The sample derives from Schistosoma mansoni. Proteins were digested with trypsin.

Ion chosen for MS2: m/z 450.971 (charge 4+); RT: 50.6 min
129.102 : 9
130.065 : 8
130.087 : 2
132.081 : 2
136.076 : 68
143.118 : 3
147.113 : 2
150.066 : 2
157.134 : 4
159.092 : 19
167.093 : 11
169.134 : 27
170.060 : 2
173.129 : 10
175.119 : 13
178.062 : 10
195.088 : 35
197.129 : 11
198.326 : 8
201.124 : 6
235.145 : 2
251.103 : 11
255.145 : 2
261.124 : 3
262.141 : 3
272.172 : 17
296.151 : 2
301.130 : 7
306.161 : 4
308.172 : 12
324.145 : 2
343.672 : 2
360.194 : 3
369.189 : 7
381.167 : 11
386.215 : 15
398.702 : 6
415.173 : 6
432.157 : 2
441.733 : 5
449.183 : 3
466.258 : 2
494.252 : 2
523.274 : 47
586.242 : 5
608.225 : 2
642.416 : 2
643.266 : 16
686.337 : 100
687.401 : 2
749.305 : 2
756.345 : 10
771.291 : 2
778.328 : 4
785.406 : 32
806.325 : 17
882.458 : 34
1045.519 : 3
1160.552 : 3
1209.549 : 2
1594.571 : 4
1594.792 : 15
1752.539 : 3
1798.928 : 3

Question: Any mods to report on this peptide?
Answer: No, none.

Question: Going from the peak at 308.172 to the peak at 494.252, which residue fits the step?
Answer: Delta = 186.080; match: tryptophan (W) (residue mass 186.079).

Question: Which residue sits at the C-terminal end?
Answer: Residue: arginine (R).

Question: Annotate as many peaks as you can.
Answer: y1 at 175.12; y2 at 272.17; y3 at 386.22; y4 at 523.27; y4^2 at 262.14; y5 at 686.34; y5^2 at 343.67; y6 at 785.41; y7 at 882.46; y7^2 at 441.73; y8 at 1045.52; y9 at 1160.55; b3 at 308.17; b4 at 494.25; b6 at 756.35; y2-17 at 255.15; y3-17 at 369.19; a2 at 143.12; a4 at 466.26; internal GH-28 at 167.09; internal PV-28 at 169.13; internal GH at 195.09; internal PV at 197.13; internal YP at 261.12; internal HW-28 at 296.15; internal YH at 301.13; internal HW at 324.15; internal YPV at 360.19; internal GHW at 381.17; internal YHN at 415.17; internal WFD at 449.18; internal HWFD at 586.24; immonium Y at 136.08; immonium W at 159.09

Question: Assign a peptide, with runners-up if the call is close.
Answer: IGHWFDYPVYHNPR (99%)

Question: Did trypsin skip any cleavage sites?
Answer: No, none.

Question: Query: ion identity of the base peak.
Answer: At m/z 686.337: y5, corresponding to the last 5 residues (YHNPR), charge 1+.